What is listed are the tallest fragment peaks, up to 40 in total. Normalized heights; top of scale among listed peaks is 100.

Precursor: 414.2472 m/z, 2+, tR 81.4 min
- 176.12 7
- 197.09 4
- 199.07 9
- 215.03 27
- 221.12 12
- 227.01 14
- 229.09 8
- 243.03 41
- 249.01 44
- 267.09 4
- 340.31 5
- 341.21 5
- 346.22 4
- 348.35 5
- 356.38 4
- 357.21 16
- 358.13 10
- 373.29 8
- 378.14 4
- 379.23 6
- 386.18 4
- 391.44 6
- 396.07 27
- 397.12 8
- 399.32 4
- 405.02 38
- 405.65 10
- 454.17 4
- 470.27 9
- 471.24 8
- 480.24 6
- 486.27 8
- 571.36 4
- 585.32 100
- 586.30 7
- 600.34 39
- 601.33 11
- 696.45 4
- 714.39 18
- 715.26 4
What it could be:
1. IEDLKPL	0.99
Monoisotopic mass: 826.4800 Da
Precursor error: -0.2 ppm
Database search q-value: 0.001
Neutral mass: 826.480 Da
Termini: one end was not made by the enzyme
Order taken from the database: P6-L7
Interpreted peaks:
ion	m/z
y5	585.32
b2	243.03
parent-18^2	405.02
a2	215.03
y6	714.39
y3	357.21
b3	358.13
y4	470.27
y2	229.09
b4	471.24
y5 iso1	586.30
y6 iso1	715.26
a5	571.36

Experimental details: Recorded for this sample: organism: Bacillus subtilis; strain: 168 trp+; material: cells; extract: Arg-C digest; method: LTQ Orbitrap Elite, CID. Method used for fragmentation: CID. Fragment m/z values are accurate only to about 0.5.